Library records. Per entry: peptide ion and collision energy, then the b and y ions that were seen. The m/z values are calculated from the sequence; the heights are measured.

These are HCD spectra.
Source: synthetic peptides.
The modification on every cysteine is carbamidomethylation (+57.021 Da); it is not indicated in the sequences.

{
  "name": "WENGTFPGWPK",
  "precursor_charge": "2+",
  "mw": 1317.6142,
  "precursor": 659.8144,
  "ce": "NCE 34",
  "MZ": [147.11,244.17,316.13,430.24,487.27,584.32,731.39,832.44,889.46,1003.50,1132.54],
  "height": [458,999,343,105,111,928,213,170,197,431,245],
  "ann": ["y(1)","y(2)","b(2)","y(3)","y(4)","y(5)","y(6)","y(7)","y(8)","y(9)","y(10)"]
}

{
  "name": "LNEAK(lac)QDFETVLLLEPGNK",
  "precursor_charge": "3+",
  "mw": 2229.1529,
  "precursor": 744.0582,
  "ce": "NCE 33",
  "MZ": [147.11,228.13,261.16,329.18,357.18,415.23,442.27,544.27,628.33,657.36,756.39,770.44,871.42,883.52,982.59,1147.53],
  "height": [146,240,74,180,81,999,97,146,85,320,46,234,174,210,67,99],
  "ann": ["y(1)","b(2)","y(2)","y(6) 2+","b(3)","y(4)","y(8) 2+","y(5)","b(5)","y(6)","b(6)","y(7)","b(7)","y(8)","y(9)","b(9)"]
}

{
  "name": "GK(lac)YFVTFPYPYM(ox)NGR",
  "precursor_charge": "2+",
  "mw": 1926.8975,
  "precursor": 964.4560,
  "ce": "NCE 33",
  "MZ": [175.12,232.14,258.14,346.18,421.21,507.23,568.28,656.28,667.34,753.33,768.39,916.40,1013.45,1160.52,1261.57,1272.63,1360.64,1507.70,1670.77],
  "height": [78,25,999,55,563,14,158,18,31,200,33,58,794,210,323,86,98,60,16],
  "ann": ["y(1)","y(2)","b(2)","y(3)","b(3)","y(8) 2+","b(4)","y(5)","b(5)","y(6)","b(6)","y(7)","y(8)","y(9)","y(10)","b(10)","y(11)","y(12)","y(13)"]
}

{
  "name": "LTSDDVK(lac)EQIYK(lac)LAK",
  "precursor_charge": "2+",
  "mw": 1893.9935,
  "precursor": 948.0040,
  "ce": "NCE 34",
  "MZ": [147.11,215.14,218.15,302.17,331.23,417.20,531.35,532.22,601.30,631.29,632.86,694.41,807.50,831.41,935.56,960.45,1064.60,1088.51,1201.59,1264.71,1363.78,1478.81,1593.84,1680.87],
  "height": [340,421,464,69,439,110,650,208,47,69,30,679,303,72,440,36,898,72,49,999,199,141,70,102],
  "ann": ["y(1)","b(2)","y(2)","b(3)","y(3)","b(4)","y(4)","b(5)","b(10) 2+","b(6)","y(9) 2+","y(5)","y(6)","b(7)","y(7)","b(8)","y(8)","b(9)","b(10)","y(9)","y(10)","y(11)","y(12)","y(13)"]
}

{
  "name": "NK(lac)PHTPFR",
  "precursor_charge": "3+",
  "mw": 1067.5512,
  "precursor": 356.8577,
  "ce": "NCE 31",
  "MZ": [175.12,210.12,260.65,275.14,315.17,322.19,325.67,329.18,374.19,377.70,412.22,419.24,477.76,520.29,549.28,650.33,657.35,747.38,754.40],
  "height": [384,171,56,97,427,184,36,413,14,929,20,999,190,940,77,17,283,3,51],
  "ann": ["y(1)","y(3) 2+","y(4) 2+","b(4) 2+","b(2)","y(2)","b(5) 2+","y(5) 2+","b(6) 2+","y(6) 2+","b(3)","y(3)","y(7) 2+","y(4)","b(4)","b(5)","y(5)","b(6)","y(6)"]
}

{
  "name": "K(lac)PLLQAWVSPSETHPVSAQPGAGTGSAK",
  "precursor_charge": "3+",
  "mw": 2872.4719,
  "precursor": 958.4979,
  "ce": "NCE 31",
  "MZ": [147.11,218.15,232.13,298.18,362.20,411.26,516.26,520.27,524.34,614.32,652.40,723.44,745.38,823.93,889.94,909.52,921.99,933.45,982.99,1008.59,1031.51,1076.03,1095.62,1111.55,1175.57,1227.63],
  "height": [863,31,41,239,124,624,105,93,318,201,196,20,999,518,96,18,75,187,85,52,221,355,147,59,48,500],
  "ann": ["y(1)","y(2)","y(5) 2+","b(2)","y(4)","b(3)","y(12) 2+","y(6)","b(4)","y(14) 2+","b(5)","b(6)","y(9)","b(14) 2+","y(19) 2+","b(7)","b(16) 2+","y(20) 2+","y(21) 2+","b(8)","y(12)","y(22) 2+","b(9)","y(23) 2+","y(24) 2+","y(14)"]
}

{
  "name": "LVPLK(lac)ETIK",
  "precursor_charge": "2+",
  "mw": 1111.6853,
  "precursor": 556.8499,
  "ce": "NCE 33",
  "MZ": [147.11,213.16,260.20,310.21,345.71,361.24,402.25,450.77,490.29,500.31,690.40,803.49,900.54,999.61],
  "height": [97,96,16,5,2,44,20,999,55,5,290,209,545,4],
  "ann": ["y(1)","b(2)","y(2)","b(3)","y(5) 2+","y(3)","y(6) 2+","y(7) 2+","y(4)","y(8) 2+","y(5)","y(6)","y(7)","y(8)"]
}

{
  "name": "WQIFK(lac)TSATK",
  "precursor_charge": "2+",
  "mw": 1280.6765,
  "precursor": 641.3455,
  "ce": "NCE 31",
  "MZ": [147.11,248.16,315.15,319.20,406.23,427.73,428.23,484.28,507.28,548.31,568.29,707.39,775.41,854.46,876.46,963.49,967.55,1034.53,1095.60,1135.58],
  "height": [245,161,999,97,210,61,168,24,340,3,12,279,19,658,3,3,902,4,148,18],
  "ann": ["y(1)","y(2)","b(2)","y(3)","y(4)","y(7) 2+","b(3)","y(8) 2+","y(5)","y(9) 2+","b(9) 2+","y(6)","b(5)","y(7)","b(6)","b(7)","y(8)","b(8)","y(9)","b(9)"]
}

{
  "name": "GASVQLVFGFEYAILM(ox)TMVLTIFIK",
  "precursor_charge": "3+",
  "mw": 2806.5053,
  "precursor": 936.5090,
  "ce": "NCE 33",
  "MZ": [129.07,147.11,216.10,260.20,315.17,443.22,556.31],
  "height": [84,321,112,141,999,416,437],
  "ann": ["b(2)","y(1)","b(3)","y(2)","b(4)","b(5)","b(6)"]
}

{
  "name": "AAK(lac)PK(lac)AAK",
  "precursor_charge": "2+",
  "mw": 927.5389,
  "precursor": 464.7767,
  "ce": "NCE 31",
  "MZ": [143.08,147.11,218.15,289.19,293.68,343.20,393.74,429.26,440.25,489.30,586.36,640.37,711.40,786.47,857.51],
  "height": [180,159,36,72,16,362,231,31,85,68,999,22,9,192,22],
  "ann": ["b(2)","y(1)","y(2)","y(3)","y(5) 2+","b(3)","y(6) 2+","y(7) 2+","b(4)","y(4)","y(5)","b(5)","b(6)","y(6)","y(7)"]
}

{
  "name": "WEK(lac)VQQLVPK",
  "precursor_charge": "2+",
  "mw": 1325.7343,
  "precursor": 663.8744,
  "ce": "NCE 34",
  "MZ": [147.11,244.17,316.13,343.23,372.19,456.32,516.25,584.38,615.31,712.44,743.37,811.50,871.43,984.51,1011.62,1083.58,1140.66],
  "height": [156,999,120,99,31,30,222,39,69,126,27,116,61,32,124,16,88],
  "ann": ["y(1)","y(2)","b(2)","y(3)","b(5) 2+","y(4)","b(3)","y(5)","b(4)","y(6)","b(5)","y(7)","b(6)","b(7)","y(8)","b(8)","y(9)"]
}

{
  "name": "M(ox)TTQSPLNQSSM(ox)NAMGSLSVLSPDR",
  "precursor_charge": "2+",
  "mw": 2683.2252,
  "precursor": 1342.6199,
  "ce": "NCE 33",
  "MZ": [175.12,249.09,290.15,350.14,387.20,474.23,478.20,565.23,587.31,686.38,773.42,886.50,973.53,1030.55,1161.59,1232.63,1346.67,1580.74,1667.77,1795.83],
  "height": [548,553,48,125,946,999,137,185,630,274,621,225,167,707,503,282,193,134,133,87],
  "ann": ["y(1)","b(2)","y(2)","b(3)","y(3)","y(4)","b(4)","b(5)","y(5)","y(6)","y(7)","y(8)","y(9)","y(10)","y(11)","y(12)","y(13)","y(15)","y(16)","y(17)"]
}

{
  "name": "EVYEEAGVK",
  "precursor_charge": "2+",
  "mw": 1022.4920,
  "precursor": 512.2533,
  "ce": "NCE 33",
  "MZ": [147.11,229.12,246.18,303.20,374.24,392.18,398.20,447.73,503.28,521.22,632.33,795.39,894.46],
  "height": [162,132,61,208,362,9,154,5,568,4,733,999,32],
  "ann": ["y(1)","b(2)","y(2)","y(3)","y(4)","b(3)","y(7) 2+","y(8) 2+","y(5)","b(4)","y(6)","y(7)","y(8)"]
}

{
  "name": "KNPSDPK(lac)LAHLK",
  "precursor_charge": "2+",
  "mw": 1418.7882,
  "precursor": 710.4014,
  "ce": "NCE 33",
  "MZ": [147.11,243.15,260.20,397.26,439.78,468.29,542.26,580.81,581.38,589.33,637.35,646.35,878.55,993.57,1023.55,1080.60,1160.61,1177.66,1291.70],
  "height": [79,275,125,241,70,112,209,130,85,306,76,100,999,120,120,181,58,838,108],
  "ann": ["y(1)","b(2)","y(2)","y(3)","y(7) 2+","y(4)","b(5)","b(10) 2+","y(5)","y(10) 2+","b(11) 2+","y(11) 2+","y(7)","y(8)","b(9)","y(9)","b(10)","y(10)","y(11)"]
}